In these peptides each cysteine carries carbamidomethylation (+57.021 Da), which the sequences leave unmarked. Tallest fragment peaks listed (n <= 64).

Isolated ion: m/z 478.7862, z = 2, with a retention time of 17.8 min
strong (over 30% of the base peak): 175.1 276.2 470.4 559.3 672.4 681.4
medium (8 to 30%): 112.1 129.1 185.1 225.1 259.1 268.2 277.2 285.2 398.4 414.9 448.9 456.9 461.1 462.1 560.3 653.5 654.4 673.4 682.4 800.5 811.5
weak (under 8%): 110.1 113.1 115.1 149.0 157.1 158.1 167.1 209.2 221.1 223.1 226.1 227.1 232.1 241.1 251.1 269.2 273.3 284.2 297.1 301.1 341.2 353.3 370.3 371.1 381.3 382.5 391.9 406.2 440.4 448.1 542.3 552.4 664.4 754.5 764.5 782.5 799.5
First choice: KRIPGETR
Confidence in the match: near certain
Close rivals: none close
Modified residues: none
Elemental formula: C40H73N15O12
Calculated mass: 955.5563 Da
Precursor mass error: +1.6 ppm
Cleavages seen: 6 of 7
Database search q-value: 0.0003
Protein match: Uncharacterized protein (Tb08.26A17.130, Q57XF5)
Protein positions: 57-64
Observed mass: 955.558 Da
Fragment annotation: 157.1 [y1-H2O+]; 158.1 [y1-NH3+]; 175.1 [y1+]; 259.1 [y2-NH3+]; 268.2 [b2-NH3+]; 276.2 [y2+]; 285.2 [b2+]; 370.3 [a3+]; 381.3 [b3-NH3+]; 398.4 [b3+]; 414.9 [y7++]; 542.3 [y5-NH3+]; 552.4 [b5+]; 559.3 [y5+]; 560.3 [y5+ iso1]; 664.4 [b6-NH3+]; 672.4 [y6+]; 673.4 [y6+ iso1]; 681.4 [b6+]; 682.4 [b6+ iso1]; 754.5 [a7+]; 764.5 [b7-H2O+]; 782.5 [b7+]; 811.5 [y7-NH3+]

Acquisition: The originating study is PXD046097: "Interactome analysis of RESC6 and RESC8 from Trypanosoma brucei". The analysed material came from Trypanosoma brucei. Sample conditions: strain: procyclic form 29-13; material: mitochondrial extract; extract: streptavidin pulldown of biotinylated proteins; genotype: RESC8-TurboID, RESC14 RNAi. The digestion used trypsin. Instrument: Orbitrap Fusion Lumos; fragmentation: HCD. MS2 resolution: low (0.5 m/z tolerance).